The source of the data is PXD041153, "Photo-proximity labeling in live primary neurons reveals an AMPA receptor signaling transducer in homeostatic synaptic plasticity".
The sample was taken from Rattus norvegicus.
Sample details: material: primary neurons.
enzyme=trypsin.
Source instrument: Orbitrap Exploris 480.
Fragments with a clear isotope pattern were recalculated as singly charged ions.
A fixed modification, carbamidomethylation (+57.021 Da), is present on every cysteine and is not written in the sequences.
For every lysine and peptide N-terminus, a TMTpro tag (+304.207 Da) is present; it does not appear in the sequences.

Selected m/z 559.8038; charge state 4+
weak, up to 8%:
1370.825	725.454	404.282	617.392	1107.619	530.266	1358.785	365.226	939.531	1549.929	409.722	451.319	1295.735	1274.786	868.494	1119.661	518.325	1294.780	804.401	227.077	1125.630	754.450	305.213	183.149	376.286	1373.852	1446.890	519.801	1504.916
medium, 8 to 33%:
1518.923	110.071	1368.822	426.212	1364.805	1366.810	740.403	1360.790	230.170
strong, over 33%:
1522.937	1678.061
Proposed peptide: VNVHGGAVSLGHPIGM(ox)SGAR
Match confidence: confident, 99%
Monoisotopic mass: 2235.1867 Da
Share of listed intensity explained: 21%
Bond coverage: 10 of 19
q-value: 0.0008
Protein: Acetyl-CoA acetyltransferase, mitochondrial (Acat1, P17764)
Species: Rattus norvegicus
Residues whose order the peaks leave open: L10-G11, P13-R20
Fragment assignments: 110.07 imm(H), 305.21 intact tag, 376.29 a1, 404.28 b1, 518.33 b2, 519.80 b8 2+, 530.27 y6-CH4SO, 617.39 b3, 740.40 y8-CH4SO, 754.45 b4, 804.40 y8, 868.49 b6, 939.53 b7, 1107.62 b9-H2O, 1125.63 b9, 1295.74 b11